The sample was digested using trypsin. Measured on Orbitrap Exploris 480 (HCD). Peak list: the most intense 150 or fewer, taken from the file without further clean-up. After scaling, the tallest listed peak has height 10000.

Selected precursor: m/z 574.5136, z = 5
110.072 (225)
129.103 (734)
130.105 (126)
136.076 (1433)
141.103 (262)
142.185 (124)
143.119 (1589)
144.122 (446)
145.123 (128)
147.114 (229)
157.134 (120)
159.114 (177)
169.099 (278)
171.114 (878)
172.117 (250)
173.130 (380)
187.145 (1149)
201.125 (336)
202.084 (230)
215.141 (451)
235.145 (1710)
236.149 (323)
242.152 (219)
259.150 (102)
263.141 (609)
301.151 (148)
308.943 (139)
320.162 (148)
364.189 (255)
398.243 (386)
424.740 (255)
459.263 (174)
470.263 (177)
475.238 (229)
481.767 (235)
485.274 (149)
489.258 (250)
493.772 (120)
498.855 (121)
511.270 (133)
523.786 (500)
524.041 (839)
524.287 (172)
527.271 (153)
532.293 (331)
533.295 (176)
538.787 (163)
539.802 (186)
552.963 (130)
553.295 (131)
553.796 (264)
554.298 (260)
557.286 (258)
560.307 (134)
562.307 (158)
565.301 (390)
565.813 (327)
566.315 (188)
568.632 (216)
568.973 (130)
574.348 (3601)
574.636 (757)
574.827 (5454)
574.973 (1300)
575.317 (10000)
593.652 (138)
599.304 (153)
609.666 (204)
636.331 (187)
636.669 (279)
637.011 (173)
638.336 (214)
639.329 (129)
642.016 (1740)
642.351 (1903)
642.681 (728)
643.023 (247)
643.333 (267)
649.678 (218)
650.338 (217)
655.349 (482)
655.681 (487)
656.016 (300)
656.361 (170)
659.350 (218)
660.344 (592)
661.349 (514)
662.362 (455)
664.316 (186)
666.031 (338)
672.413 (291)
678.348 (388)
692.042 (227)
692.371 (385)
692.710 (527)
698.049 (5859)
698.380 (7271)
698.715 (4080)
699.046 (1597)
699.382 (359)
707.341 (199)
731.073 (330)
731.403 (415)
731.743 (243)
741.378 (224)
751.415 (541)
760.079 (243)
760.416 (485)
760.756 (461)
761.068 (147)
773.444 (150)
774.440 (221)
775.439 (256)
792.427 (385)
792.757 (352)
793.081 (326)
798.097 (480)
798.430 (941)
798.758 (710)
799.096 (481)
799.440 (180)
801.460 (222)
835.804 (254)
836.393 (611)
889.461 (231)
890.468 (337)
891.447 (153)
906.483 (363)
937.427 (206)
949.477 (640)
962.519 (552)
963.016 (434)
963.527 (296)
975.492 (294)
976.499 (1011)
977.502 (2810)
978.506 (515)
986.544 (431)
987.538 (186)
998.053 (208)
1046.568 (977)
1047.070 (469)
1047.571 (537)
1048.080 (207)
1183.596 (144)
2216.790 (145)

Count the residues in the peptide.
It has 26 residues.

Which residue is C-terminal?
K, that is, lysine.

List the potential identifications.
YVTLNSVPAPHRLPAEHGQEGAQLRK
Est. probability: 99%

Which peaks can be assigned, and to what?
imm H 110.07, y1-H2O 129.10, y1-H2O isotope 130.11, imm Y 136.08, y1 147.11, a2 235.15, a2 isotope 236.15, b2 263.14, internal-NSV 301.15, b3 364.19, b4-H2O 459.26, y9++ 493.77, y10-NH3++ 553.80, y10-NH3++ isotope 554.30, y10++ 562.31, y16+++ 609.67, y17+++ 642.02, y17+++ isotope 642.35, y17+++ 2nd isotope 642.68, b12-H2O++ 659.35, b6-H2O 660.34, b6-H2O isotope 661.35, y6 672.41, b6 678.35, y19+++ 698.05, y19+++ isotope 698.38, y19+++ 2nd isotope 698.72, y19+++ 3rd isotope 699.05, y20+++ 731.07, y20+++ isotope 731.40, y20+++ 2nd isotope 731.74, y21+++ 760.08, y21+++ isotope 760.42, y21+++ 2nd isotope 760.76, b14++ 773.44, y22+++ 798.10, y22+++ isotope 798.43, y22+++ 2nd isotope 798.76, y22+++ 3rd isotope 799.10, y7 801.46, y23+++ 835.80, y17++ 962.52, y17++ isotope 963.02, y9 986.54, y18++ 998.05, y19++ 1046.57, y19++ isotope 1047.07, y19++ 2nd isotope 1047.57, y19++ 3rd isotope 1048.08

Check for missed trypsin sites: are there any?
The peptide has 2, after R12 and R25.